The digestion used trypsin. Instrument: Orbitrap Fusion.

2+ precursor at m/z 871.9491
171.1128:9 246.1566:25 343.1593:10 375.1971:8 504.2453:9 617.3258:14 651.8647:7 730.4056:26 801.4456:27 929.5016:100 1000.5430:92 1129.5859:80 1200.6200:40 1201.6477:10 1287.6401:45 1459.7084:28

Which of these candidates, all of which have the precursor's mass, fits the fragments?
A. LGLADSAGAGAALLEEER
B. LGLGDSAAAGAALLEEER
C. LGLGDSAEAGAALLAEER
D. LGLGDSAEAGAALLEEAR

Answer: D

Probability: 99%
Identified fragments: y2 +AR (246.1566) | y3 +E (375.1971) | y4 +E (504.2453) | y5 +L (617.3258) | y6 +L (730.4056) | y7 +A (801.4456) | y9 +GA (929.5016) | y10 +A (1000.5430) | y11 +E (1129.5859) | y12 +A (1200.6200) | y13 +S (1287.6401) | y15 +GD (1459.7084) | b2 +LG (171.1128) | internal GLGD (343.1593)